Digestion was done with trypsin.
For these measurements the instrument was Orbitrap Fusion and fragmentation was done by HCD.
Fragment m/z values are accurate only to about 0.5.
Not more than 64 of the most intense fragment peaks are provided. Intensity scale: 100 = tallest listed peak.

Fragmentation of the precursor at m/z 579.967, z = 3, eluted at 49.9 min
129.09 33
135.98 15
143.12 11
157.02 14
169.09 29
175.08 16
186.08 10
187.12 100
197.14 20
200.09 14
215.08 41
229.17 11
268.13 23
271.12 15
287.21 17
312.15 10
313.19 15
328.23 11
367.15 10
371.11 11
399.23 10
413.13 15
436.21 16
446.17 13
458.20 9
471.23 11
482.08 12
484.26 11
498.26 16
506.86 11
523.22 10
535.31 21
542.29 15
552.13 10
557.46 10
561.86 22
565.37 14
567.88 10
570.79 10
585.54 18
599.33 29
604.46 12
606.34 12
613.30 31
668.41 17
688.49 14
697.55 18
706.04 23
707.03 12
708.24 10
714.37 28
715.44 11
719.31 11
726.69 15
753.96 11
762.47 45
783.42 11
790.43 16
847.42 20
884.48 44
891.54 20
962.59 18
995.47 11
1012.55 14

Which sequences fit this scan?
TLLGQGGVQGLDGETHR (confidence 0.99)

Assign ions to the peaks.
y1 = 175.08, a2 = 187.12, b2-H2O = 197.14, b2 = 215.08, y2 = 312.15, b3 = 328.23, y3 = 413.13, y9++ = 506.86, y4 = 542.29, y5 = 599.33, y12++ = 613.30, y14++ = 706.04, y6 = 714.37, y6 isotope = 715.44, y15++ = 762.47, y8 = 884.48, y9 = 1012.55

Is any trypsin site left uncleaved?
The peptide contains none.

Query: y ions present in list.
y1, y2, y3, y4, y5, y6, y8, y9, y12, y14 and y15.

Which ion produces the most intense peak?
The ion a2 accounts for m/z 187.12: the first 2 residues (TL), charge 1+, minus CO.

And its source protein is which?
Cytochrome P450 (HKX05_16125, A0A7Y7QYX9, Sphingomonas sanguinis), residues 76 to 92.